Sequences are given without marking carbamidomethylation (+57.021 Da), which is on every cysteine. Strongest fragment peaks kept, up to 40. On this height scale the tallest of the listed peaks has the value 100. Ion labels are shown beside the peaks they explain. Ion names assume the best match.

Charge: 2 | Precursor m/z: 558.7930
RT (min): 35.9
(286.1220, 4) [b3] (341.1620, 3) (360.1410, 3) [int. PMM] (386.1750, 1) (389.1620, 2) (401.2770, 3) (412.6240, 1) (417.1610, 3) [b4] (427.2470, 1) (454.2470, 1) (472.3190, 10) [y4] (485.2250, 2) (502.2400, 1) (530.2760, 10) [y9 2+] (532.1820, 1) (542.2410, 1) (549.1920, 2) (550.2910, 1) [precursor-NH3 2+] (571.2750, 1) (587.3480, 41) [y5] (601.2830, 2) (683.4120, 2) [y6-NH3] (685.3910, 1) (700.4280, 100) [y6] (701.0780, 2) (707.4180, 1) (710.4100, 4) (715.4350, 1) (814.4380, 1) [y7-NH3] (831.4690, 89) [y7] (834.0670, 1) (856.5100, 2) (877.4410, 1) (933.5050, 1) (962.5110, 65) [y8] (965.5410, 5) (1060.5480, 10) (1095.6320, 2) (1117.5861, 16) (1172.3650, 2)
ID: GPMMLDALIR
P(correct): 99%
Other possibilities: none in contention
Molecular formula: C48H85N13O13S2
Theoretical neutral mass: 1115.5831 Da
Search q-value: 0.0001
Protein match: Succinate dehydrogenase [ubiquinone] iron-sulfur subunit, mitochondrial (PDIGIT_LOCUS14779, A0A9W4USW5)
Measured neutral mass: 1115.571 Da
Peptide ends: one end was not made by the enzyme

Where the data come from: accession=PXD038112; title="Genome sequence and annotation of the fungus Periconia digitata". In terms of species, the sample is from Periconia digitata. Experimental condition: strain: Y3 (CNCM I-4278); material: mycelium. enzyme=trypsin. The mass spectrometer used for acquisition was timsTOF Pro.